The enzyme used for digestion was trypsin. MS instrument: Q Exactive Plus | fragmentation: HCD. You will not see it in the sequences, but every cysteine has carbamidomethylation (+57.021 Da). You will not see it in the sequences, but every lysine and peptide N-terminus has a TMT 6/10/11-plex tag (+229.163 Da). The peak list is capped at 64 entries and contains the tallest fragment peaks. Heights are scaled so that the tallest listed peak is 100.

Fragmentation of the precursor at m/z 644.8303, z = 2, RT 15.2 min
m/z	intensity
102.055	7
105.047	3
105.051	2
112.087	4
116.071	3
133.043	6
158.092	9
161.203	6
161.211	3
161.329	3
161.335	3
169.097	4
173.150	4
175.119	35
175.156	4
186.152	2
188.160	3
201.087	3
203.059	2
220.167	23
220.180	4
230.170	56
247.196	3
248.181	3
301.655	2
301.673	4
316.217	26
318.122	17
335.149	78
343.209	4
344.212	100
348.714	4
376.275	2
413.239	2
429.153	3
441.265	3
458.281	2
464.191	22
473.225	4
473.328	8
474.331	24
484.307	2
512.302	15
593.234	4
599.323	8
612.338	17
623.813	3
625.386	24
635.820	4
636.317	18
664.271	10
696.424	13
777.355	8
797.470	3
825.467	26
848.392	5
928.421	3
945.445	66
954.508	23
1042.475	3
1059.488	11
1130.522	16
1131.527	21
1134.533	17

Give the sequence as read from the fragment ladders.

The precursor appears at m/z 644.8303 with charge 2+; its neutral mass is 1287.646 Da.

Starting from water plus a proton (19.018), the y series reads from the C-terminus:
y1 175.119: +156.101 = R
y2 335.149: +160.030 = C(+57.02)
y3 464.191: +129.042 = E
y4 593.234: +129.043 = E
y5 664.271: +71.037 = A
y6 777.355: +113.084 = L/I
y7 848.392: +71.037 = A
y8 945.445: +97.053 = P
Mass difference, last y ion to MH+: 343.21 = N with the terminal +229.16

b ions in order from the N-terminus, measured from a proton (1.007):
b1 344.212: +343.205 = N with the terminal +229.16
b2 441.265: +97.053 = P
b3 512.302: +71.037 = A
b4 625.386: +113.084 = L/I
b5 696.424: +71.038 = A
b6 825.467: +129.043 = E
b7 954.508: +129.041 = E
From the end of the b ladder to the whole peptide (MH+, less water): 316.13 = a gap that could be C(+57.02) + R

NPALAEECR, calculated mass 1287.644 Da, is the peptide that was matched. The ladders do not distinguish L from I.

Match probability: 99%
Assigned peaks:
- 175.119: y1 +R
- 335.149: y2 +C
- 464.191: y3 +E
- 593.234: y4 +E
- 664.271: y5 +A
- 777.355: y6 +L
- 848.392: y7 +A
- 945.445: y8 +P
- 473.225: y8++
- 344.212: b1 +N
- 441.265: b2 +P
- 512.302: b3 +A
- 625.386: b4 +L
- 696.424: b5 +A
- 825.467: b6 +E
- 954.508: b7 +E
- 158.092: y1-NH3
- 318.122: y2-NH3
- 928.421: y8-NH3
- 316.217: a1
- 484.307: a3
- 797.470: a6
- 635.820: precursor-H2O++
- 636.317: precursor-NH3++
- 169.097: int. PA
- 201.087: int. AE
- 102.055: immonium E
- 112.087: immonium R-NH3
- 133.043: immonium C(cam)
- 230.170: intact tag